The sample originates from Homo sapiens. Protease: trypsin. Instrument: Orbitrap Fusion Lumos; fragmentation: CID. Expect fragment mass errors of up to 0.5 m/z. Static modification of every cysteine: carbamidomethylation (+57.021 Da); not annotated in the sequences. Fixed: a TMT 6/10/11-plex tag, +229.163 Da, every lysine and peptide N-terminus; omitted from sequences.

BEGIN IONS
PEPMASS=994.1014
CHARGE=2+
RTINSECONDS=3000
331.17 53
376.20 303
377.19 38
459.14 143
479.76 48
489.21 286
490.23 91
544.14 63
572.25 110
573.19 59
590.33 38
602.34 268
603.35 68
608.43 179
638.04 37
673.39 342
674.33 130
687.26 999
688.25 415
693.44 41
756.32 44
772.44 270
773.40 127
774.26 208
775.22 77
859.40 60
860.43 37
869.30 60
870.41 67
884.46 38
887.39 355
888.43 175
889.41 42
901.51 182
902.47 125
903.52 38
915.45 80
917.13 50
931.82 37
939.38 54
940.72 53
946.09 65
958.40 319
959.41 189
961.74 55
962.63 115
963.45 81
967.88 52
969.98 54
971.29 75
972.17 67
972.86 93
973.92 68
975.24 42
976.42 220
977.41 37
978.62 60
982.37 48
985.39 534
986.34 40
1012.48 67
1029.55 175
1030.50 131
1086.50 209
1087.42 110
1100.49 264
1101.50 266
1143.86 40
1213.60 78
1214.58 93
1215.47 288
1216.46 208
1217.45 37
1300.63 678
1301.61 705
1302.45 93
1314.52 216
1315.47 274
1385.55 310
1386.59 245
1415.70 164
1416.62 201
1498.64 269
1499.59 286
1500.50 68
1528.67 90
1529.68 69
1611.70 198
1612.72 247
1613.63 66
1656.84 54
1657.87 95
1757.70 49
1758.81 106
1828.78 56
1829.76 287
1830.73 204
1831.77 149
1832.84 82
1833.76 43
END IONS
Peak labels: y1 +K 376.20, y10 1300.63, y11 +D 1415.70, y12 +L 1528.67, y13 +Q 1656.84, b1 +T 331.17, b2 +Q 459.14, b3 +L 572.25, b4 +D 687.26, b6 +EA 887.39, b8 +RG 1100.49, b9 +L 1213.60, b13 1611.70, b6-H2O 869.30, a3 544.14, a6 859.40, p-H2O²⁺ 985.39, y1 iso1 377.19, b4 iso1 688.25, b6 iso1 888.43, y12 iso1 1529.68, b13 iso1 1612.72
Best hit: TQLDEARGLLLATK
Confidence: 90%
Next best: nothing close
Mods: only the fixed ones; Elemental formula: C82[13C]8H157N21[15N]2O26; Calculated monoisotopic mass: 1986.1879 Da; Mass error: +0.2 ppm; Explained intensity: 33%; Residues the ladder does not order: E5-A6, R7-G8, L10-T13